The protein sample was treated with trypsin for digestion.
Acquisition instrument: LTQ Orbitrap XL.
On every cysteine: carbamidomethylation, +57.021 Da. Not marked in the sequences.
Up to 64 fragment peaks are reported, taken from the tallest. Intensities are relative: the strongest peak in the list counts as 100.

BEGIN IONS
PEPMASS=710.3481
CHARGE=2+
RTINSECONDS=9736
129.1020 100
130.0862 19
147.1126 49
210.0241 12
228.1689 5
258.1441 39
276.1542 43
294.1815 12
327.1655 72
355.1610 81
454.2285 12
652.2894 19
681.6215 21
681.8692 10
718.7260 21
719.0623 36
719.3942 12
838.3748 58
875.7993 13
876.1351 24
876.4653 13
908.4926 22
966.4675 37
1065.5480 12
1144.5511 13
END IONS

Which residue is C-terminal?
The residue is lysine (K).

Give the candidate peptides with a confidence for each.
[Gln->pyro-Glu]-QSGVVKWFNDEK (confident, 99%)

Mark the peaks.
{"y(1)-H2O": 129.1020, "y(1)-NH3": 130.0862, "y(1)": 147.1126, "int. VK": 228.1689, "y(2)-H2O": 258.1441, "y(2)": 276.1542, "a(4)": 327.1655, "b(4)": 355.1610, "b(5)": 454.2285, "y(5)": 652.2894, "y(6)": 838.3748, "y(7)": 966.4675, "y(8)": 1065.5480, "b(10)": 1144.5511}

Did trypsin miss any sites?
The peptide has 1, after K6.